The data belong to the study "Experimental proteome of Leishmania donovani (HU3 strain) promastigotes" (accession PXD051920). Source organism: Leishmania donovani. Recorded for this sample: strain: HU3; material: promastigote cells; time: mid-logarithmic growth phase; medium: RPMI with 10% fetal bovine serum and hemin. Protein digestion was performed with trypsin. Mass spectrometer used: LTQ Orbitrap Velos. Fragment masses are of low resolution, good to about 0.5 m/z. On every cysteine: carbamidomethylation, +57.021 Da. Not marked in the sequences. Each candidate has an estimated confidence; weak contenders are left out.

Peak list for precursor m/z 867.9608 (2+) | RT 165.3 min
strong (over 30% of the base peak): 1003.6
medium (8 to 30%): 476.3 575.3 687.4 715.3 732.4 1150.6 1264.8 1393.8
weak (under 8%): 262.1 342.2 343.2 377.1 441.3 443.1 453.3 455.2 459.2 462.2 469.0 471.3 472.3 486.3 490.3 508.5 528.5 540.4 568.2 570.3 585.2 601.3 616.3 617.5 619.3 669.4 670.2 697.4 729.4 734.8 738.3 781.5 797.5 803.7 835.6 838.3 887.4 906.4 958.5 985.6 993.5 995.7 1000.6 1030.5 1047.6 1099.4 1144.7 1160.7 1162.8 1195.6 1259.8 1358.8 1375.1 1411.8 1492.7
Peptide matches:
1. IEVENFPAFIVVDDK | 0.99
Modified residues: none
Precursor error: +11.2 ppm
Bonds covered: 12 of 14
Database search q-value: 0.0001
Residues the ladder does not order: I1-E2, D14-K15
Fragment ions:
- 262.1: y2
- 377.1: y3
- 476.3: y4
- 575.3: y5
- 835.6: y7
- 906.4: y8
- 1003.6: y9
- 1150.6: y10
- 1264.8: y11
- 1393.8: y12
- 697.4: y12^2
- 1492.7: y13
- 471.3: b4
- 732.4: b6
- 1047.6: b9
- 1160.7: b10
- 1259.8: b11
- 1358.8: b12
- 985.6: y9-18
- 568.2: b5-17
- 715.3: b6-17
- 1030.5: b9-17